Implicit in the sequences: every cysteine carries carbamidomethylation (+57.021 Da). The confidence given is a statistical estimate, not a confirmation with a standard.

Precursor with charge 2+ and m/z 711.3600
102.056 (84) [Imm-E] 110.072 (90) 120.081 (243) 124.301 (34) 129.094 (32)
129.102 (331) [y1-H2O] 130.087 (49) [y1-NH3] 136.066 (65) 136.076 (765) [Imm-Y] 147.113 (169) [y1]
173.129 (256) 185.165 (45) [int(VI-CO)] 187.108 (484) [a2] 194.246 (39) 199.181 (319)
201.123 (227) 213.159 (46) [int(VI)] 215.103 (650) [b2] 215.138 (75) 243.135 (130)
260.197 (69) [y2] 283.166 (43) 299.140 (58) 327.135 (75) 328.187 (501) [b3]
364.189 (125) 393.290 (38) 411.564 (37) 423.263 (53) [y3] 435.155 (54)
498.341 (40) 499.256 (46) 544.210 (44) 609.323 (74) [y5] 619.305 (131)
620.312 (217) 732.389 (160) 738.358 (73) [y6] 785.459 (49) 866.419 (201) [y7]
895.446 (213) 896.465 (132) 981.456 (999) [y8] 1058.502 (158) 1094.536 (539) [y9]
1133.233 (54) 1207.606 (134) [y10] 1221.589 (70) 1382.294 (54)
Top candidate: DVIIN[Deamidated]QEGEYIK
How sure: 98%
Modifications: deamidation on N5
Elemental formula: C63H100N14O23
Theoretical neutral mass: 1420.7086 Da
Neutral mass: 1420.705 Da
Residues whose order the peaks leave open: D1-V2, G8-E9

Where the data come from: Taxonomy: Homo sapiens. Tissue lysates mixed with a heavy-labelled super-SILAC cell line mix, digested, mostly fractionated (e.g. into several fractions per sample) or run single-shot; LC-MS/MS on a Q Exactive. Experimental condition: material: cell line. Proteins were subjected to digestion with trypsin. Ion dissociation was performed by HCD.